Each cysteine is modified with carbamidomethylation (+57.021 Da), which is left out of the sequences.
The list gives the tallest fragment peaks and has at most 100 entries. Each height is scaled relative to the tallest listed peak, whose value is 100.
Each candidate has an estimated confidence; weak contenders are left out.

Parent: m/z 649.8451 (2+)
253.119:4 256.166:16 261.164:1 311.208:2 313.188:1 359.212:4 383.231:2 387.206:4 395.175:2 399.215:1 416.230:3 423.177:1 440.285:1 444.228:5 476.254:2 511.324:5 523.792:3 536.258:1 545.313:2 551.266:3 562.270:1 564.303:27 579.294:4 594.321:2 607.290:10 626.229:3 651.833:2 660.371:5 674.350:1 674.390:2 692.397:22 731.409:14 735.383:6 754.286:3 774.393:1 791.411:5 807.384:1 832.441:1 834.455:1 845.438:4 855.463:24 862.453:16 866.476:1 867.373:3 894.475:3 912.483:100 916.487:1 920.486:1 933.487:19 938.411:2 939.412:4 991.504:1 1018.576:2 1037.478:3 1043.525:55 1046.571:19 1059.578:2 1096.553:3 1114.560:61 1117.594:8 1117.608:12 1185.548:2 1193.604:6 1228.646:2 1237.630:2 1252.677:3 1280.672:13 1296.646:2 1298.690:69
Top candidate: ALAMGYKPK(hib)AY
Confidence in the match: 0.90
Alternative assignments: none
Formula: C61H95N13O16S
Share of listed intensity explained: 75%
Backbone bonds with an ion: 9 of 10
Specificity: one end was not made by the enzyme
Matched peaks: y7 at 912.483, parent at 1298.690, y9 at 1114.560, y8 at 1043.525, y4 at 564.303, y6 at 855.463, y5 at 692.397, b9 at 1046.571, b3 at 256.166, b10 at 1117.608, b6 at 607.290, b7 at 735.383, b5 at 444.228, internal KPK(hib)A at 511.324, b4 at 387.206, a6 at 579.294, y2 at 253.119, a4 at 359.212, a5 at 416.230, b9^2+ at 523.792, internal PK(hib)A at 383.231, a9 at 1018.576, internal KPK(hib) at 440.285, b8 at 832.441

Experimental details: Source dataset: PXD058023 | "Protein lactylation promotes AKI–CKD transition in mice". The analysed material came from Mus musculus. The proteins underwent trypsin digestion. These spectra were measured on timsTOF Pro. Where isotope peaks gave a fragment's charge, it was converted to its singly charged m/z.